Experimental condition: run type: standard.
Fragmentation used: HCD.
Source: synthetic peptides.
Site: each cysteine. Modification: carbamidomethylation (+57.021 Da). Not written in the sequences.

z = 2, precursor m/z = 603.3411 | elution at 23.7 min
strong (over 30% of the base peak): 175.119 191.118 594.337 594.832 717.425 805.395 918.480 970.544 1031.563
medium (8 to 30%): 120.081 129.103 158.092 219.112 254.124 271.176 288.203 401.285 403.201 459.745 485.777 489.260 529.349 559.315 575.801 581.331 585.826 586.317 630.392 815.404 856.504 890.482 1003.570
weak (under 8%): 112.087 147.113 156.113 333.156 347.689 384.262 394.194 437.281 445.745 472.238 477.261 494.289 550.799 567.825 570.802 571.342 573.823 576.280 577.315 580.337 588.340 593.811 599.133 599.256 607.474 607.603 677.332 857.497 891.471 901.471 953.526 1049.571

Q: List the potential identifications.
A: AFNRSTQLIR
Chance of being right: 99%

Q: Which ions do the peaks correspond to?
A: 175.119 -> y_1 | 594.832 -> parent-17^2+ | 717.425 -> y_6 | 918.480 -> b_8 | 191.118 -> a_2 | 594.337 -> parent-18^2+ | 970.544 -> y_8-17 | 1031.563 -> b_9 | 805.395 -> b_7 | 1003.570 -> a_9 | 120.081 -> immonium F | 630.392 -> y_5 | 219.112 -> b_2 | 890.482 -> a_8 | 271.176 -> y_2-17 | 485.777 -> y_8-17^2+ | 856.504 -> y_7-17 | 489.260 -> b_4 | 403.201 -> b_7^2+ | 459.745 -> b_8^2+ | 288.203 -> y_2 | 529.349 -> y_4 | 559.315 -> y_9-17^2+ | 401.285 -> y_3 | 158.092 -> y_1-17 | 494.289 -> y_8^2+ | 112.087 -> immonium R-17 | 677.332 -> b_6 | 384.262 -> y_3-17 | 394.194 -> b_7-18^2+ | 567.825 -> y_9^2+ | 333.156 -> b_3

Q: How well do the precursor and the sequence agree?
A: The computed m/z is 603.3411; the error is therefore 0.0 ppm.

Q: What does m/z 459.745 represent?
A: The peak at m/z 459.745 is assigned to b_8^2+, which represents the first 8 residues (AFNRSTQL), charge 2+.

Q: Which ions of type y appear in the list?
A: y1, y2, y3, y4, y5, y6, y8 and y9.

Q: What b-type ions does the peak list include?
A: b2, b3, b4, b6, b7, b8 and b9.